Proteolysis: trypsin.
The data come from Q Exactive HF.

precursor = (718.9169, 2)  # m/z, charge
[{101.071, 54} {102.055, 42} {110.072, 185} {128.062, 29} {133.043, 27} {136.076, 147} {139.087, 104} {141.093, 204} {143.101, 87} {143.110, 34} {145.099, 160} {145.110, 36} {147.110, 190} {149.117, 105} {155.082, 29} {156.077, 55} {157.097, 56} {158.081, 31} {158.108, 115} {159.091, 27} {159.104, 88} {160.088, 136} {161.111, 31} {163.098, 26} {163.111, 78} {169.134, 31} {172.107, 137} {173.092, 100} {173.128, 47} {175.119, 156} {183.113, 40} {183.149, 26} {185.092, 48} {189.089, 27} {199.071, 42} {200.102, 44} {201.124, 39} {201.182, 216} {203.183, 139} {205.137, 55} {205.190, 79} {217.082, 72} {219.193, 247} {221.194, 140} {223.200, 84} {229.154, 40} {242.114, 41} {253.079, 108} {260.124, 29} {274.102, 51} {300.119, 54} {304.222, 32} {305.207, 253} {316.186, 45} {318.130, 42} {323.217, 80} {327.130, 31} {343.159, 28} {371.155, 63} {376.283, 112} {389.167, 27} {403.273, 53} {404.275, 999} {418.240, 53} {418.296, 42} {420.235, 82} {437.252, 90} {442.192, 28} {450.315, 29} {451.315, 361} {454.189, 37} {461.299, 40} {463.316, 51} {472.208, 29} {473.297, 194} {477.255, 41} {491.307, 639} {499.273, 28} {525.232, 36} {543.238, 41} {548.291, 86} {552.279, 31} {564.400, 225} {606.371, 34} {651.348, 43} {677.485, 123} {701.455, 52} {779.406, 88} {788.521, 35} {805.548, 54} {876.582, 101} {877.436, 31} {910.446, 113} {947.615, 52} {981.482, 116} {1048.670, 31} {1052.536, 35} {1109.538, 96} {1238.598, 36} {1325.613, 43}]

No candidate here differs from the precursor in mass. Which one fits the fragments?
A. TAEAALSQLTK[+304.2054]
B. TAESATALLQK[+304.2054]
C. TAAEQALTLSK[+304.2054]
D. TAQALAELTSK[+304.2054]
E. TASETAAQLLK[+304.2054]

Option E. Per candidate, the matched b and y ions number 2 for A, 6 for B, 2 for C, 2 for D and 10 for E.

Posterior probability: 0.99
Labelled peaks:
101.07 → imm(Q)
102.06 → imm(E)
145.10 → a2
155.08 → b2-18
173.09 → b2
242.11 → b3-18
260.12 → b3
371.16 → b4-18
389.17 → b4
451.32 → y1
472.21 → b5-18
543.24 → b6-18
564.40 → y2
677.49 → y3
788.52 → y4-17
805.55 → y4
876.58 → y5
947.62 → y6
1048.67 → y7